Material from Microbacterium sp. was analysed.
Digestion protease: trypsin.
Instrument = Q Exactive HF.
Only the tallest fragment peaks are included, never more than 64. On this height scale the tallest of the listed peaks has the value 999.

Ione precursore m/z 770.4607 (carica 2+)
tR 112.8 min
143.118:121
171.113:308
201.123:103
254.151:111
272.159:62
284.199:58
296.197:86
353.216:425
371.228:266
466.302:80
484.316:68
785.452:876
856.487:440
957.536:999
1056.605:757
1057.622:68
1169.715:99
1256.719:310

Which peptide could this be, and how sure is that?
AVISLVTAPLESLAR - confident

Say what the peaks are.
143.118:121 a2
171.113:308 b2
201.123:103 int. IS
254.151:111 int. VTA-H2O
272.159:62 int. VTA
284.199:58 b3
296.197:86 ?
353.216:425 b4-H2O
371.228:266 b4
466.302:80 b5-H2O
484.316:68 b5
785.452:876 y7
856.487:440 y8
957.536:999 y9
1056.605:757 y10
1057.622:68 ?
1169.715:99 ?
1256.719:310 y12

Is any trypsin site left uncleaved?
Zero.

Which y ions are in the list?
y7, y8, y9, y10 and y12.

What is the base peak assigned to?
What appears at m/z 957.536 is y9, namely the last 9 residues (TAPLESLAR), charge 1+.